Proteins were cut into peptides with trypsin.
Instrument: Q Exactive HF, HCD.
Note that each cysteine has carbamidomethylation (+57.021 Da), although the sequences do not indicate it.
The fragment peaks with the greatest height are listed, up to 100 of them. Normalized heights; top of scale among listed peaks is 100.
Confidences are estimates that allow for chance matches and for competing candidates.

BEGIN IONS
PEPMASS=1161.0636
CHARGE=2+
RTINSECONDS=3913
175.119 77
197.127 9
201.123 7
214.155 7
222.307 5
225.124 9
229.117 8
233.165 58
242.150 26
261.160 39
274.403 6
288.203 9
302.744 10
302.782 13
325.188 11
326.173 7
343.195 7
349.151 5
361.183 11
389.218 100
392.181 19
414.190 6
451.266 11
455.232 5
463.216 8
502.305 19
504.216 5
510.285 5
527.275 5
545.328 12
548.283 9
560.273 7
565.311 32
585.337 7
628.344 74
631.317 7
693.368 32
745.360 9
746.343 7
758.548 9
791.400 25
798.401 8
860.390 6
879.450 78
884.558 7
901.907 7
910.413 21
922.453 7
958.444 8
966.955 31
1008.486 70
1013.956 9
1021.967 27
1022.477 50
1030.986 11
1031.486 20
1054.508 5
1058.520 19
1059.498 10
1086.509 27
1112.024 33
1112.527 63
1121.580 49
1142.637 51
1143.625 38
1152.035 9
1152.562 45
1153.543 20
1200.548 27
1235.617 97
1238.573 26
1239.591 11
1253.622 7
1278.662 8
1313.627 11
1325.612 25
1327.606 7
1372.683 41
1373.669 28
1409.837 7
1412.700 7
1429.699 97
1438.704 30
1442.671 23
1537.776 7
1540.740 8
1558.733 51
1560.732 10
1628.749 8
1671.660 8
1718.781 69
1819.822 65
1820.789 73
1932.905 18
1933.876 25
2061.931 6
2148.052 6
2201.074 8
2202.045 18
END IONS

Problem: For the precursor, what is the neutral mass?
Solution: 2320.113 Da, obtained as 2 × (m/z − 1.00728).

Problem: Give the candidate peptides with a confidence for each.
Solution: FIQLTCEGHNLEWQNYLR (99%)

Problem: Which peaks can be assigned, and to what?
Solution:
y1 +R	175.119
y2 +L	288.203
y3 +Y	451.266
y4 +N	565.311
y5 +Q	693.368
y6 +W	879.450
y7 +E	1008.486
y8 +L	1121.580
y9 +N	1235.617
y10 +H	1372.683
y11 +G	1429.699
y12 +E	1558.733
y13 +C	1718.781
y14 +T	1819.822
y14++	910.413
y15 +L	1932.905
y15++	966.955
y16++ +Q	1030.986
b2 +FI	261.160
b3 +Q	389.218
b4 +L	502.305
b9	1086.509
b10 +N	1200.548
b11 +L	1313.627
b12 +E	1442.671
b13 +W	1628.749
y4-NH3	548.283
y12-H2O	1540.740
y14-NH3++	901.907
y15-NH3++	958.444
y16-NH3++	1022.477
b5-H2O	585.337
a2	233.165
internal IQ-CO	214.155
internal IQ	242.150
internal QLT-H2O	325.188
internal QLT	343.195
internal LTCE	504.216
y16++ isotope	1031.486

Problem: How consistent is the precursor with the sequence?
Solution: Referenced to the computed m/z of 1161.0602, the error is +2.9 ppm.